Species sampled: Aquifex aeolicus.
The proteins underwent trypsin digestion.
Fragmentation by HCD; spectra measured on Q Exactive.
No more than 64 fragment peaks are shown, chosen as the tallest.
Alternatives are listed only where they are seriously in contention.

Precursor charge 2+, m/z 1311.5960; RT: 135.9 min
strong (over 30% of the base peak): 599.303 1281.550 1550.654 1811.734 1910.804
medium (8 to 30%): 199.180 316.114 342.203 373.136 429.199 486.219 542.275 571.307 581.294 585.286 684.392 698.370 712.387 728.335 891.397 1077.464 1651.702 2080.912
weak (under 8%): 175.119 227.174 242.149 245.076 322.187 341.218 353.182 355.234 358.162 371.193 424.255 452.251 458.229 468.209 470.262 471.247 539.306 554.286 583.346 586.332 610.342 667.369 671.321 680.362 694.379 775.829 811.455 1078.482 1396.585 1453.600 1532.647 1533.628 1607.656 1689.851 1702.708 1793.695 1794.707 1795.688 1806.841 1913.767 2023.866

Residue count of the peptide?
Number of residues: 24.

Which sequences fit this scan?
LIDEAGIVC[Carbamidomethyl]TPGN[Deamidated]GFGEYGEGYFR [99%]

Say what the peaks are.
y1 175.119, a2 199.180, b2 227.174, internal AGI 242.149, internal DE 245.076, internal DEA 316.114, y2 322.187, internal AGIV 341.218, b3 342.203, internal IDE 358.162, internal EAGI 371.193, internal DEAG 373.136, internal IDEA 429.199, b4 471.247, b5 542.275, a6 571.307, b6-H2O 581.294, b6 599.303, y5 671.321, a7 684.392, b7-H2O 694.379, b7 712.387, y6 728.335, y14++ 775.829, b8 811.455, y7 891.397, y9 1077.464, y11 1281.550, y12 1396.585, y13 1453.600, y14-H2O 1532.647, y14-NH3 1533.628, y14 1550.654, y15 1651.702, y16-NH3 1794.707, y16 1811.734, y17 1910.804, y18 2023.866, b20 2080.912

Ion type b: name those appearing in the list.
b2, b3, b4, b5, b6, b7, b8 and b20.

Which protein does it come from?
LL-diaminopimelate aminotransferase (dapL, O66630), residues 342 to 365.

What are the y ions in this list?
y1, y2, y5, y6, y7, y9, y11, y12, y13, y14, y15, y16, y17 and y18.